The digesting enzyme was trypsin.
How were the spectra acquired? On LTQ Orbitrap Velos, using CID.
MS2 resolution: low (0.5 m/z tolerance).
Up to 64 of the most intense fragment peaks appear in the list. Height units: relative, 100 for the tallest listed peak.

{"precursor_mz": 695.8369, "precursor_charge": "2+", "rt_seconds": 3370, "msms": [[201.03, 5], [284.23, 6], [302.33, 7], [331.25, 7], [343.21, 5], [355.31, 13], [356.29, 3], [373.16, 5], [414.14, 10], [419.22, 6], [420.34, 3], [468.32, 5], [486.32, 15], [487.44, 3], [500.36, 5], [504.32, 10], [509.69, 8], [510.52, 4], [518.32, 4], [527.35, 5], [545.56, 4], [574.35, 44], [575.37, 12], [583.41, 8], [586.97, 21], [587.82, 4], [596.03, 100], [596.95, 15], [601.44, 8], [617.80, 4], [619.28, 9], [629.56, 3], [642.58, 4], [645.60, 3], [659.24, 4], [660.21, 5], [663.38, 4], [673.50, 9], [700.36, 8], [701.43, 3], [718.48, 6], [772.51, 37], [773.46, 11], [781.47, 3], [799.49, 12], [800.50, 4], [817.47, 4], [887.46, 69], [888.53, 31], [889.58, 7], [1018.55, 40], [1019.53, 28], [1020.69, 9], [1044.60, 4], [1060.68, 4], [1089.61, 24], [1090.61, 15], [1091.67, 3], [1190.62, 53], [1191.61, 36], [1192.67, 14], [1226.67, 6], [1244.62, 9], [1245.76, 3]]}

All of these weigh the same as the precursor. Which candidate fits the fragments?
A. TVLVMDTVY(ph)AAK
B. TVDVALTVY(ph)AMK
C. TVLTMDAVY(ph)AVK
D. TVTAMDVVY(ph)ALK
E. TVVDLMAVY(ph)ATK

D: TVTAMDVVY(ph)ALK.

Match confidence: confident, 99%
Peak annotations:
  331.25 y_3
  574.35 y_4
  673.50 y_5
  772.51 y_6
  887.46 y_7
  1018.55 y_8
  1089.61 y_9
  1190.62 y_10
  596.03 y_10(2+)
  302.33 b_3
  373.16 b_4
  504.32 b_5
  619.28 b_6
  718.48 b_7
  817.47 b_8
  1244.62 b_11
  586.97 y_10-H2O(2+)
  284.23 b_3-H2O
  355.31 b_4-H2O
  486.32 b_5-H2O
  601.44 b_6-H2O
  700.36 b_7-H2O
  799.49 b_8-H2O
  1226.67 b_11-H2O
  487.44 b_5-H2O M+1
  575.37 y_4 M+1
  773.46 y_6 M+1
  888.53 y_7 M+1
  1019.53 y_8 M+1
  1090.61 y_9 M+1
  1191.61 y_10 M+1
  1245.76 b_11 M+1